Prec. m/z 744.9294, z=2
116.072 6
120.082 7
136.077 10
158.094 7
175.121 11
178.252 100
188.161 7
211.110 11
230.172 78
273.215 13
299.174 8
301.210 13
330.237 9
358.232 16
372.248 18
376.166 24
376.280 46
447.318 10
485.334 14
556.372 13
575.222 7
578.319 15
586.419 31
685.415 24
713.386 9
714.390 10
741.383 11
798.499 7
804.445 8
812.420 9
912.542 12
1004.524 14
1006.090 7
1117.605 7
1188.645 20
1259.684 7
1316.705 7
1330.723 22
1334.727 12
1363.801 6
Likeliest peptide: [TMT6plex]-AAIAEINALW[Dioxidation]R
Estimated confidence: high, 90%
Modified residues: a TMT 6/10/11-plex tag on the N-terminus and dioxidation on W10 | Precursor mass error: +9.6 ppm | Intensity explained: 43% | Cleavages seen: 8 of 10 | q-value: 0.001 | Neutral mass: 1487.844 Da
Peak labels: y1-NH3 (158.094), y1 (175.121), cleaved tag (230.172), a1 (273.215), int INA (299.174), b1 (301.210), b2 (372.248), y2-NH3 (376.166), b3 (485.334), b4 (556.372), b5 (685.415), b6 (798.499), y6 (804.445), b7 (912.542), y8 (1004.524), y9 (1117.605), y10 (1188.645)

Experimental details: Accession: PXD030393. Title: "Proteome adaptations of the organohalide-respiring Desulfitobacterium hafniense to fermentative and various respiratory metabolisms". The material is from Desulfitobacterium hafniense DCB-2. The sample: strain: DCB-2; material: cells; extract: OFF-Gel peptide fraction; fraction: 07. The digestion used trypsin. The mass spectrometer used was Orbitrap Fusion Lumos, with HCD as the fragmentation method.